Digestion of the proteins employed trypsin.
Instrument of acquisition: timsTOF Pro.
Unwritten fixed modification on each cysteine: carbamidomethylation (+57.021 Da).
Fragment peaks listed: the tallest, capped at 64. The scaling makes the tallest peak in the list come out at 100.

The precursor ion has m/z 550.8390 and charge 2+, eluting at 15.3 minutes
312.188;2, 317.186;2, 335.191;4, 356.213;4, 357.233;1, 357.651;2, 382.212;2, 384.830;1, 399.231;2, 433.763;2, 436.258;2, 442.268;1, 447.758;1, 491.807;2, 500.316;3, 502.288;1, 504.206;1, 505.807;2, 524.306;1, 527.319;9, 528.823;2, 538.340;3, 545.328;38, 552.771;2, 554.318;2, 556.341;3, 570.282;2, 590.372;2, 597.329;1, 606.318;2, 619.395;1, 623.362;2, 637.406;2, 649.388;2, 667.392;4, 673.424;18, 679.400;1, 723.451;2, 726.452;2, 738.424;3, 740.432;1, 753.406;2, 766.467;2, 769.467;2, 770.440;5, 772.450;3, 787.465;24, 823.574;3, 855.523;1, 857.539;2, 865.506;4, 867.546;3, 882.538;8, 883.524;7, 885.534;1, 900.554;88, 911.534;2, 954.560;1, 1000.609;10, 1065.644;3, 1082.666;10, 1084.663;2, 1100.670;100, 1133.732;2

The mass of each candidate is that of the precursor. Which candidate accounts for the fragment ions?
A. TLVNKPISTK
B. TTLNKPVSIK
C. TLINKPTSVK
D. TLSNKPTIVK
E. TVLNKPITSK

E = TVLNKPITSK.

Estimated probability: 99%
Annotation:
- 317.186: y3-H2O+
- 335.191: y3+
- 442.268: y8-NH3++
- 491.807: y9-NH3++
- 500.316: y9++
- 527.319: y5-H2O+
- 538.340: b5-H2O+
- 545.328: y5+
- 556.341: b5+
- 673.424: y6+
- 766.467: b7+
- 769.467: y7-H2O+
- 770.440: y7-NH3+
- 787.465: y7+
- 867.546: b8+
- 882.538: y8-H2O+
- 883.524: y8-NH3+
- 900.554: y8+
- 954.560: b9+
- 1100.670: p+